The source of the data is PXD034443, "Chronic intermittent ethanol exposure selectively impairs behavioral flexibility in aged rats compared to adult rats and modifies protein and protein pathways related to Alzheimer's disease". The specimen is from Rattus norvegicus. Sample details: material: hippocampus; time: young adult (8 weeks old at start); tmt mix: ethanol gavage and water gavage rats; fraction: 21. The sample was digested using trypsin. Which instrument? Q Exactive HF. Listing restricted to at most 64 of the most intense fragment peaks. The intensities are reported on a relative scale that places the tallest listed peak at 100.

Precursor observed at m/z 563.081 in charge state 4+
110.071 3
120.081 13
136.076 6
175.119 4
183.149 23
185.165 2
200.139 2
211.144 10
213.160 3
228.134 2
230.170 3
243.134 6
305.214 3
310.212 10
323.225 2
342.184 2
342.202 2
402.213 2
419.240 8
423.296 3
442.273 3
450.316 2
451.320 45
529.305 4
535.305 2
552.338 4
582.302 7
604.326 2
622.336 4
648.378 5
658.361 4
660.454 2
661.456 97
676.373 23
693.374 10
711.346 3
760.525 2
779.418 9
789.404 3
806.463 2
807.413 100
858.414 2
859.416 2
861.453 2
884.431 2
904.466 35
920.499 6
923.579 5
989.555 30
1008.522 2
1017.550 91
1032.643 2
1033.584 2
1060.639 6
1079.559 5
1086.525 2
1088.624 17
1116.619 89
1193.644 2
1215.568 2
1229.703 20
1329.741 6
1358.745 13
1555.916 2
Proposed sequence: (tmtpro)-HSFMPIVLEMVPLK(tmtpro) [secure]
PTMs: a TMTpro tag on the N-terminus and a TMTpro tag on K14 | Molecular formula: C93[13C]14H175N19[15N]4O24S2 | Theoretical neutral mass: 2248.2973 Da | Share of listed intensity explained: 86% | Cleavages seen: 12 of 13 | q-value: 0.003 | Source protein: Cytochrome c oxidase subunit 2 (Mt-co2, P00406) | Residues: 204-217 | Taxon: Rattus norvegicus | Observed mass: 2248.295 Da
Fragment matches: 807.413 is b(4); 661.456 is y(3); 1017.550 is b(6); 1116.619 is b(7); 451.320 is y(1); 904.466 is b(5); 989.555 is a(6); 676.373 is b(3); 183.149 is int(PI-28); 1229.703 is b(8); 1088.624 is a(7); 120.081 is imm(F); 1358.745 is b(9); 211.144 is int(PI); 310.212 is int(PIV); 779.418 is a(4); 243.134 is int(LE); 648.378 is a(3); 529.305 is b(2); 658.361 is b(3)-18; 552.338 is int(PIVLE); 442.273 is b(1); 110.071 is imm(H); 789.404 is b(4)-18; 305.214 is whole tag; 213.160 is int(IV); 423.296 is int(PIVL); 185.165 is int(IV-28); 1555.916 is y(11)-18; 342.202 is int(VLE); 342.184 is int(MPI); 760.525 is y(4)